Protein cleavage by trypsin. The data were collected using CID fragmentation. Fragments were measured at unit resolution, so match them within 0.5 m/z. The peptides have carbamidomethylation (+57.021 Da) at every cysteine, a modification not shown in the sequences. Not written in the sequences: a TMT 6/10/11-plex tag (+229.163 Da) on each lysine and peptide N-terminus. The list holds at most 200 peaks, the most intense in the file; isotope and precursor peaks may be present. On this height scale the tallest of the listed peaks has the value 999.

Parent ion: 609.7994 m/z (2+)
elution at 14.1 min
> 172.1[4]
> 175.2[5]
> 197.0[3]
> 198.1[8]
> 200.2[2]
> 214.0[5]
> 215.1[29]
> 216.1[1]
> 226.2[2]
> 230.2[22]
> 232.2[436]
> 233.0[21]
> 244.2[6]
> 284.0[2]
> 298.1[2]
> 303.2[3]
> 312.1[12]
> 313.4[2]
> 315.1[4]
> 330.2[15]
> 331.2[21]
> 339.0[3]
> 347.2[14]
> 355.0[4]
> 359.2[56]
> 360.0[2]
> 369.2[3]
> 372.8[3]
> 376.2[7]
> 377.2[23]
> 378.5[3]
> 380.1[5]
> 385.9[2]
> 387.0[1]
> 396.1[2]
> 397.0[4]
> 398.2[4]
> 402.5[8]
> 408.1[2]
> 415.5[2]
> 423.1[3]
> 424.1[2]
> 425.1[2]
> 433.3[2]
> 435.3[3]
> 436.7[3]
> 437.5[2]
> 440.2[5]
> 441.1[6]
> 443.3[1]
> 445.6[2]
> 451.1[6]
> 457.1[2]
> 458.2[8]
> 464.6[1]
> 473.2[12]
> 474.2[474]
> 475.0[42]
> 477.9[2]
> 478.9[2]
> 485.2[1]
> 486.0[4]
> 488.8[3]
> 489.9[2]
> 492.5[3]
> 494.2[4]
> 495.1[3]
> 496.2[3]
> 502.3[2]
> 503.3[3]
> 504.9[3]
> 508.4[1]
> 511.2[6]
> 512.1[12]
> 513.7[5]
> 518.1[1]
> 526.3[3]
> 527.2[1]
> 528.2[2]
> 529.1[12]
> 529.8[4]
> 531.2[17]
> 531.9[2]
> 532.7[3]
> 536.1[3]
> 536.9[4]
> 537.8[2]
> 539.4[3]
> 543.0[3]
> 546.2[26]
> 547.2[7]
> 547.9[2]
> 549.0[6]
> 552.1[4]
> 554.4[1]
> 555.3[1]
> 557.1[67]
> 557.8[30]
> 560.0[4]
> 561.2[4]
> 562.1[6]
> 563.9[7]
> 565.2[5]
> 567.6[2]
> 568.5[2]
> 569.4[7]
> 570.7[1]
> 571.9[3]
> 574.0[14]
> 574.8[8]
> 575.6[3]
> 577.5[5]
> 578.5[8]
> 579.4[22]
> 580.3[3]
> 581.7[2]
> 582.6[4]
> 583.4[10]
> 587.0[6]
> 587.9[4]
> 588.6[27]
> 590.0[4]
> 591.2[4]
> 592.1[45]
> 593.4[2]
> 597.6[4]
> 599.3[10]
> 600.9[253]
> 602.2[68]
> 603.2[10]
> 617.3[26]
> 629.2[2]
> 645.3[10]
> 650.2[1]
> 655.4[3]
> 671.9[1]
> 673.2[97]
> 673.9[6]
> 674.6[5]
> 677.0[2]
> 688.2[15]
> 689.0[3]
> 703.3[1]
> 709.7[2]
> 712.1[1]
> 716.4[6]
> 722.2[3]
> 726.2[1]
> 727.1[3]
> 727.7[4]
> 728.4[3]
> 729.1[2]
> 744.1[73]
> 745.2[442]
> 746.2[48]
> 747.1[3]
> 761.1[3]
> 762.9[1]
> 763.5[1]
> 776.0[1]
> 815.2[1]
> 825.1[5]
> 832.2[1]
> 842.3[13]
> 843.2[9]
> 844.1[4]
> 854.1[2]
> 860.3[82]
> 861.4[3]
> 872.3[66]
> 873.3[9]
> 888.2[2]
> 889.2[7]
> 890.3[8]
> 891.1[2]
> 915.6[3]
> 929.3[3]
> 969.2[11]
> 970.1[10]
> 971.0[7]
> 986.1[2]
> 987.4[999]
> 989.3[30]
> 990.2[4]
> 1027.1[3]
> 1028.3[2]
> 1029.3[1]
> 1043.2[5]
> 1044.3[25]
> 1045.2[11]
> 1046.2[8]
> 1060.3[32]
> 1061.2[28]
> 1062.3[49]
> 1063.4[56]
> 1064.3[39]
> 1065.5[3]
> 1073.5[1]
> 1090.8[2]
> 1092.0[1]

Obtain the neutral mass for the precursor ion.
It comes to 1217.584 Da, via (m/z − 1.00728) × 2.

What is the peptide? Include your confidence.
EDGAAAQDGR
Estimated confidence: firm
Runners-up: -

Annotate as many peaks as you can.
y2-NH3 = 215.1; y2 = 232.2; a1 = 331.2; b1 = 359.2; b2 = 474.2; y5 = 546.2; y5 13C = 547.2; parent-H2O^2+ = 600.9; b4 = 602.2; b4 13C = 603.2; y6 = 617.3; b5 = 673.2; b6 = 744.1; y8 = 745.2; y8 13C = 746.2; y9 = 860.3; y9 13C = 861.4; b7 = 872.3; b7 13C = 873.3; b8 = 987.4; b9 = 1044.3; b9 13C = 1045.2

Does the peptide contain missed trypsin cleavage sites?
No site was missed.

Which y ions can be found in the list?
y2, y5, y6, y8 and y9.

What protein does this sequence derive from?
Synaptojanin-2-binding protein (Synj2bp, Q9D6K5), residues 49 to 58 (not unique: other genes encoding it, 3).